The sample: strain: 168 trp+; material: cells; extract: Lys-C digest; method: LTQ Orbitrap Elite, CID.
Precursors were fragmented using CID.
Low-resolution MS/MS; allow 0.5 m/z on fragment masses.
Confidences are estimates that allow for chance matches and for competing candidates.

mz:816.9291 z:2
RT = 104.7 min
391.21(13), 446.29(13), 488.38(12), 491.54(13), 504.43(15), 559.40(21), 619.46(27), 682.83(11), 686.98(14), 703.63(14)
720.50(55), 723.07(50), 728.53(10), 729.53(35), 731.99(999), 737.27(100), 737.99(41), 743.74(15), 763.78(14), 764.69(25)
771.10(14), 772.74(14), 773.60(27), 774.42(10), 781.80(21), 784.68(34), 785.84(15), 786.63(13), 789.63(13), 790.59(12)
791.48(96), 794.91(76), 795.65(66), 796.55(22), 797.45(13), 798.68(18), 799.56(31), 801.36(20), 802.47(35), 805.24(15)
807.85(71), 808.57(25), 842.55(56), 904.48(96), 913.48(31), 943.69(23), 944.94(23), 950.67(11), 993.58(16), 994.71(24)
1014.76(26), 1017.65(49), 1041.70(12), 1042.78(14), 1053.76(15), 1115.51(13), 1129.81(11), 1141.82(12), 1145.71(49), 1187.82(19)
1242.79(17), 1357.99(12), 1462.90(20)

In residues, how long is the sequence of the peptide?
Number of residues: 15.

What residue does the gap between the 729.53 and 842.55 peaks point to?
Delta = 113.02; match: leucine or isoleucine (L/I) (residue mass 113.08).

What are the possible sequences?
* GLPGYQILATDIDEK, probability 99%

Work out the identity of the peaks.
| m/z | ion |
|---|---|
| 619.46 | y5 |
| 720.50 | y6 |
| 723.07 | y13-H2O++ |
| 729.53 | b7 |
| 731.99 | y13++ |
| 773.60 | y7-H2O |
| 791.48 | y7 |
| 842.55 | b8 |
| 904.48 | y8 |
| 913.48 | b9 |
| 1014.76 | b10 |
| 1017.65 | y9 |
| 1145.71 | y10 |
| 1462.90 | y13 |

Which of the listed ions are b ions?
b7, b8, b9 and b10.

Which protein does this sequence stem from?
Chemotaxis protein methyltransferase (cheR, P31105), residues 120 to 134.

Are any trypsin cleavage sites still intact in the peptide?
None.